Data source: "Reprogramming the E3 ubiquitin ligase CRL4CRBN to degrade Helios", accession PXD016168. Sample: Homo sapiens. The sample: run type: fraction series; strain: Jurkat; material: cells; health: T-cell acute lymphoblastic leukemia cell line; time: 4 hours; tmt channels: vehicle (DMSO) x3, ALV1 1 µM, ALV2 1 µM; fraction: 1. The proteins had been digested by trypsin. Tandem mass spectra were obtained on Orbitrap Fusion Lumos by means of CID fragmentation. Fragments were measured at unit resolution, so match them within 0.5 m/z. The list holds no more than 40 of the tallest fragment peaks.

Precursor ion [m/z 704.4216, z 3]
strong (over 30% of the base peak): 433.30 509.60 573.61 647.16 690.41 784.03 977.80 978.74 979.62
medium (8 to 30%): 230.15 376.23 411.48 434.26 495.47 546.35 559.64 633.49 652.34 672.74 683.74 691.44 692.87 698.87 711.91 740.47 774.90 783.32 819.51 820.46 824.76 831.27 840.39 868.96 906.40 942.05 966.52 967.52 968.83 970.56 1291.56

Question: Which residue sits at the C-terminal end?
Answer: That is lysine (K).

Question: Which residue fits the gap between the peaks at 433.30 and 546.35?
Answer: The distance between the peaks is 113.05, which fits the residue mass of leucine or isoleucine (L/I), 113.08.

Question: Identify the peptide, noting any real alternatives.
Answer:
- (tmt)-AYK(tmt)PVQFEGSLGK(tmt) [99%]

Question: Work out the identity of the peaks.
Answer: b6^2+ (573.61) | y5 (690.41) | b7^2+ (647.16) | y2 (433.30) | b5^2+ (509.60) | y12^2+ (906.40) | y4 (633.49) | y5 isotope (691.44) | b3^2+ (411.48) | b11^2+ (840.39) | y6 (819.51) | y7 (966.52) | y11^2+ (824.76) | b8^2+ (711.91) | y1 (376.23) | y3 (546.35) | b12^2+ (868.96) | y2 isotope (434.26) | b10-NH3^2+ or b10-H2O^2+ (774.90) | b10^2+ (783.32)

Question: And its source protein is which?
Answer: Protein PAT1 homolog 1 (PATL1, Q86TB9), residues 472 to 484.

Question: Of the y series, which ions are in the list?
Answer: y1, y2, y3, y4, y5, y6, y7, y11 and y12.

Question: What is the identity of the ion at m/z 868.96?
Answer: For m/z 868.96, the assignment is b12^2+: the first 12 residues (AYKPVQFEGSLG), charge 2+.